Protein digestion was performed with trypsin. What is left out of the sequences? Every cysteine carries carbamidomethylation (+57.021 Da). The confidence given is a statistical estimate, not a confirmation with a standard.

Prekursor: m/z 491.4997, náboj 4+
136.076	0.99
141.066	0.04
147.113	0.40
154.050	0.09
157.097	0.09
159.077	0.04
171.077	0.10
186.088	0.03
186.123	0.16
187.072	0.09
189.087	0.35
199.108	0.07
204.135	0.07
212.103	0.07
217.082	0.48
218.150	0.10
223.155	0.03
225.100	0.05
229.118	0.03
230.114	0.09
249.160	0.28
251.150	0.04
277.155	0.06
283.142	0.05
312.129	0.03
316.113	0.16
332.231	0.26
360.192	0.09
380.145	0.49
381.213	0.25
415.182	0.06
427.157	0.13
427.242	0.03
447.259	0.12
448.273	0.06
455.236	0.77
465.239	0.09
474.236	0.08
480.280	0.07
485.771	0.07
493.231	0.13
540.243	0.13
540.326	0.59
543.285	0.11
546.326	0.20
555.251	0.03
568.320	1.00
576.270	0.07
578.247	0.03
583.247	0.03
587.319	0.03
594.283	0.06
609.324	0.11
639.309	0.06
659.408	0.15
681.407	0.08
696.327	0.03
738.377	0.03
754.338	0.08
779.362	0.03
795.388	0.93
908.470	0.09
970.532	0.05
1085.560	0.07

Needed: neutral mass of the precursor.
Evaluating 4 × (m/z − 1.00728) gives 1961.970 Da.

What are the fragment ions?
147.113 is y1 +K, 332.231 is y3 +GK, 447.259 is y4 +D, 546.326 is y5 +V, 659.408 is y6 +I, 970.532 is y9 +SSH, 485.771 is y9++, 1085.560 is y10 +D, 543.285 is y10++, 217.082 is b2 +SE, 380.145 is b3 +Y, 493.231 is b4 +I, 594.283 is b5 +T, 779.362 is b7 +QG, 576.270 is b5-H2O, 189.087 is a2, 465.239 is a4, 312.129 is int(SSH), 427.157 is int(DSSH), 136.076 is Y immonium

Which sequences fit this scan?
SEYITQGVDSSHIVDGKK (0.98)

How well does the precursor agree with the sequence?
The calculated value is m/z 491.4996, and the resulting error is +0.1 ppm.

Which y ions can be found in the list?
y1, y3, y4, y5, y6, y9 and y10.